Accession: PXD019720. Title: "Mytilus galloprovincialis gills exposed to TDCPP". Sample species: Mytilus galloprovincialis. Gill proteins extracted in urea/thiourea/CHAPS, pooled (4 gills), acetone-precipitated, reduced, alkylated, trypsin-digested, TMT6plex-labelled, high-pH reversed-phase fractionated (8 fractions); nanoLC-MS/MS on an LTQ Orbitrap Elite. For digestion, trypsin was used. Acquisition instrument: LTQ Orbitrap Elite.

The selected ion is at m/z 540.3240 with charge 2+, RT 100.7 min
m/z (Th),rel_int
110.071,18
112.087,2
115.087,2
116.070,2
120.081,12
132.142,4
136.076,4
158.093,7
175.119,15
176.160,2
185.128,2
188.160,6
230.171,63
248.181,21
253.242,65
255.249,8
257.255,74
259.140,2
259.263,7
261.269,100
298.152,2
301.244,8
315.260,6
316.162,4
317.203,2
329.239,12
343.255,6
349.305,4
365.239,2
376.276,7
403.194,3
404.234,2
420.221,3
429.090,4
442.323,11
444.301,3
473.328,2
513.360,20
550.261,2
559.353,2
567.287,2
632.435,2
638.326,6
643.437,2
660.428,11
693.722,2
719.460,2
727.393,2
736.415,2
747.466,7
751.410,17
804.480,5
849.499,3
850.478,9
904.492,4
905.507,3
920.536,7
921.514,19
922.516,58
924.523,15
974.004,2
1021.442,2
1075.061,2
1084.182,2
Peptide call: [+229.1629]-VLAFSGTR
Estimated confidence: 99%
Elemental formula: C46[13C]4H83N12[15N]O13
Theoretical neutral mass: 1078.6338 Da
Backbone bonds with an ion: 7 of 7
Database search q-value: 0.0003
Organism: Mytilus galloprovincialis
Residues whose order the peaks leave open: none
Peak labels:
- 112.087: imm R-NH3
- 120.081: imm F
- 158.093: y1-NH3
- 175.119: y1
- 230.171: whole tag
- 259.140: y2-NH3
- 301.244: a1
- 316.162: y3-NH3
- 329.239: b1
- 403.194: y4-NH3
- 420.221: y4
- 442.323: b2
- 513.360: b3
- 550.261: y5-NH3
- 567.287: y5
- 632.435: a4
- 638.326: y6
- 660.428: b4
- 747.466: b5
- 751.410: y7
- 804.480: b6